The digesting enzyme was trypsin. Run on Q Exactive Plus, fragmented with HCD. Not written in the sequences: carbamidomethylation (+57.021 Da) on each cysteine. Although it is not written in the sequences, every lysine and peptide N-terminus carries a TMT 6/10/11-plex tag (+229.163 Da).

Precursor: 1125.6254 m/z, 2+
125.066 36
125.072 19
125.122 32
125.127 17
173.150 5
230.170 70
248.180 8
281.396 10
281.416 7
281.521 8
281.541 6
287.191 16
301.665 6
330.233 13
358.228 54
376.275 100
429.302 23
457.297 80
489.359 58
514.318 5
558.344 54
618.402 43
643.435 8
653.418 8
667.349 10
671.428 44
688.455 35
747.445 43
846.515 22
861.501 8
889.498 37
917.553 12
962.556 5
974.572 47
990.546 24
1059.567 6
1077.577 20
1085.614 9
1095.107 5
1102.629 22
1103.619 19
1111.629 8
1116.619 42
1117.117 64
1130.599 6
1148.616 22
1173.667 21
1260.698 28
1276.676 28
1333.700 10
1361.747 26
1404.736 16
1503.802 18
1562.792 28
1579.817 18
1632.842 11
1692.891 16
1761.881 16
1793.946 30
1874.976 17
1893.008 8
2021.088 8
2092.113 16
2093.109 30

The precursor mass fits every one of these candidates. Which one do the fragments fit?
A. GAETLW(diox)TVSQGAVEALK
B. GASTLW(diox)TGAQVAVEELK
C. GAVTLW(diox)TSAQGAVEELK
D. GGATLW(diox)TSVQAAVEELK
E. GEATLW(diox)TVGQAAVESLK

Option C. Tally of matched b and y ions: 7 for A, 15 for B, 31 for C, 13 for D and 5 for E.

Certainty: fairly high
Peak identities:
| m/z | ion |
|---|---|
| 376.275 | y1 |
| 457.297 | b3 |
| 230.170 | cleaved tag |
| 1117.117 | parent-NH3 2+ |
| 489.359 | y2 |
| 358.228 | b2 |
| 558.344 | b4 |
| 974.572 | y7 |
| 671.428 | b5 |
| 618.402 | y3 |
| 747.445 | y4 |
| 1116.619 | parent-H2O 2+ |
| 889.498 | b6 |
| 1793.946 | y14 |
| 1276.676 | b10 |
| 1260.698 | y10 |
| 1562.792 | y12-NH3 |
| 1361.747 | y11 |
| 990.546 | b7 |
| 429.302 | a3 |
| 1148.616 | b9 |
| 846.515 | y5 |
| 1102.629 | y8 |
| 1173.667 | y9 |
| 1077.577 | b8 |
| 1503.802 | b13 |
| 1579.817 | y12 |
| 1874.976 | b16 |
| 1761.881 | b15 |
| 1404.736 | b12 |
| 1692.891 | y13 |
| 287.191 | b1 |
| 330.233 | a2 |
| 917.553 | y6 |
| 1632.842 | b14 |
| 1333.700 | b11 |
| 1893.008 | y15 |
| 653.418 | b5-H2O |
| 861.501 | a6 |
| 643.435 | a5 |
| 1059.567 | b8-H2O |
| 1130.599 | b9-H2O |
| 962.556 | a7 |